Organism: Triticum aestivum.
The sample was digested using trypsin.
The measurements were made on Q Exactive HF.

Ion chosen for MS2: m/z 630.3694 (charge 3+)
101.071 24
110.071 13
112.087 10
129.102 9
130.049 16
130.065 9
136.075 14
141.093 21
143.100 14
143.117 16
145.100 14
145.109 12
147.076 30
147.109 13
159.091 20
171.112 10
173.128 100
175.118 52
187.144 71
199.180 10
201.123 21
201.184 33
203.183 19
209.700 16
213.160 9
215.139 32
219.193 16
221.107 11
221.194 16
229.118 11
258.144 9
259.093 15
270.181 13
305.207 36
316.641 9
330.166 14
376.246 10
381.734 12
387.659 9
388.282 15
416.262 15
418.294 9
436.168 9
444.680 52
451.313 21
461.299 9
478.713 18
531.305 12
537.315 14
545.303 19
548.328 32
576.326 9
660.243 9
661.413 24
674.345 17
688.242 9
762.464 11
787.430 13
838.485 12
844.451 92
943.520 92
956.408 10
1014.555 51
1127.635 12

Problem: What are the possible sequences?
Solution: TLDK(itraq8)LAVGLEELQR
Estimated probability: 99%

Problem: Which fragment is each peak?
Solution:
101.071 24 Imm-Q
110.071 13 n/a
112.087 10 Imm-R-NH3
129.102 9 n/a
130.049 16 n/a
130.065 9 n/a
136.075 14 n/a
141.093 21 n/a
143.100 14 n/a
143.117 16 n/a
145.100 14 n/a
145.109 12 n/a
147.076 30 n/a
147.109 13 n/a
159.091 20 n/a
171.112 10 n/a
173.128 100 n/a
175.118 52 y1
187.144 71 a2
199.180 10 n/a
201.123 21 n/a
201.184 33 n/a
203.183 19 n/a
209.700 16 n/a
213.160 9 n/a
215.139 32 b2
219.193 16 n/a
221.107 11 n/a
221.194 16 n/a
229.118 11 n/a
258.144 9 n/a
259.093 15 n/a
270.181 13 internal-VGL
305.207 36 n/a
316.641 9 n/a
330.166 14 b3
376.246 10 n/a
381.734 12 b4++
387.659 9 n/a
388.282 15 n/a
416.262 15 y3
418.294 9 n/a
436.168 9 n/a
444.680 52 n/a
451.313 21 n/a
461.299 9 n/a
478.713 18 n/a
531.305 12 n/a
537.315 14 n/a
545.303 19 y4
548.328 32 n/a
576.326 9 n/a
660.243 9 n/a
661.413 24 internal-LDK(itraq8)
674.345 17 y5
688.242 9 n/a
762.464 11 b4
787.430 13 y6
838.485 12 n/a
844.451 92 y7
943.520 92 y8
956.408 10 n/a
1014.555 51 y9
1127.635 12 y10